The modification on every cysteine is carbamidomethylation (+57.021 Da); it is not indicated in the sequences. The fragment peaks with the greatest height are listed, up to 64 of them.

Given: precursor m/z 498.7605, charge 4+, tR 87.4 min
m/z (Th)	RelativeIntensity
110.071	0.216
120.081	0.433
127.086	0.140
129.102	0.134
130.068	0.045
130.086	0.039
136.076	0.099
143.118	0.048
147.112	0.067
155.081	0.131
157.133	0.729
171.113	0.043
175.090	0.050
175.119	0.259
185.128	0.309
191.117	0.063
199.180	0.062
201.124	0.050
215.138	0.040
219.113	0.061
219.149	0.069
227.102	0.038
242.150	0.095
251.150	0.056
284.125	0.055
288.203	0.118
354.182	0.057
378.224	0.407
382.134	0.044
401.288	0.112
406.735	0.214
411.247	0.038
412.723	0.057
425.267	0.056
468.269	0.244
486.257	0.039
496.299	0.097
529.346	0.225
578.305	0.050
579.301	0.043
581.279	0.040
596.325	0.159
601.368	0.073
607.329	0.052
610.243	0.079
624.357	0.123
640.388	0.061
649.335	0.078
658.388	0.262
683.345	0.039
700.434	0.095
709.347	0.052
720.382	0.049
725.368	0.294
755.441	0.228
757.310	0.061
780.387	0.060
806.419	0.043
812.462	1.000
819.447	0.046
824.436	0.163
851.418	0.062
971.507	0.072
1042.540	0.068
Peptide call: MAQHLQAAVAFVEQGHVR
Confidence: very strong
Modifications: none | Theoretical neutral mass: 1991.0159 Da | Precursor mass error: -1.5 ppm | Explained intensity: 29% | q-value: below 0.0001 | From protein: U3 small nucleolar ribonucleoprotein protein IMP3 (Imp3, Q921Y2) | Residues: 120-137 | Neutral mass: 1991.013 Da
Fragment annotation: immonium H (110.071), immonium F (120.081), a2 (175.090), y1 (175.119), y6-H2O 2+ (354.182), y3 (411.247), y7 2+ (412.723), y4 (468.269), y8 2+ (486.257), y5-NH3 (579.301), b5 (581.279), y5 (596.325), b6 (709.347), y6 (725.368), b7 (780.387), y7-H2O (806.419), y7 (824.436), b8 (851.418), y8 (971.507), y9 (1042.540)
Probable co-eluting peptide: ALGPEQLLR, charge 2, m/z 498.80; its peaks: b2 (185.128), b3 (242.150), y2 (288.203), y3 (401.288), y4 (529.346), y5 (658.388), y6 (755.441), y7 (812.462)

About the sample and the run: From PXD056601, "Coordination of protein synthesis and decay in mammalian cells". Material from Mus musculus was analysed. The digestion used trypsin. Fragmentation: HCD; instrument: Orbitrap Exploris 480.